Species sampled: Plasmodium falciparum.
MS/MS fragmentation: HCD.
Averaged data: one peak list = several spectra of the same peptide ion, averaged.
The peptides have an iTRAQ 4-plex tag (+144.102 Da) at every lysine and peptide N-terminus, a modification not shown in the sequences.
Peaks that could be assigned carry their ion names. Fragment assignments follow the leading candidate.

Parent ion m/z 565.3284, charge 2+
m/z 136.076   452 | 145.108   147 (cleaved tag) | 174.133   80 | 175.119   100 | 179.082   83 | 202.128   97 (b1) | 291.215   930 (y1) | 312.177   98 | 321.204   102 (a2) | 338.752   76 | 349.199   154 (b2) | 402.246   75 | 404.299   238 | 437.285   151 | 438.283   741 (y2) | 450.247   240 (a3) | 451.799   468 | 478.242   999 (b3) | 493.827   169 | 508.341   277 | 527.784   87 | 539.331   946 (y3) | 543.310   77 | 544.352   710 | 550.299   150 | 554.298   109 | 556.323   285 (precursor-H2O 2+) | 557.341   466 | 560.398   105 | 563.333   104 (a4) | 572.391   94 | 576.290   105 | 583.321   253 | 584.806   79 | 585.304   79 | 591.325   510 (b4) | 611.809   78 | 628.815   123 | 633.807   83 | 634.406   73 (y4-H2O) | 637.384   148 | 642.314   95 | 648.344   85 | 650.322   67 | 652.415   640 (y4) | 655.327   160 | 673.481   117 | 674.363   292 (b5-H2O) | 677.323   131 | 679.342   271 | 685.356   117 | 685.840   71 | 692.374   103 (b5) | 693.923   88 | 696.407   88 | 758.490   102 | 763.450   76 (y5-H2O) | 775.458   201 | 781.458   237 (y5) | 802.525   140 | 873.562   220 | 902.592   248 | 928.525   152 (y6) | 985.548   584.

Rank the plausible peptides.
GFELTFK
Probability correct: 99%

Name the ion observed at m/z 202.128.
What appears at m/z 202.128 is b1, namely the first residue (G), charge 1+.

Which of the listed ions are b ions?
b1, b2, b3, b4 and b5.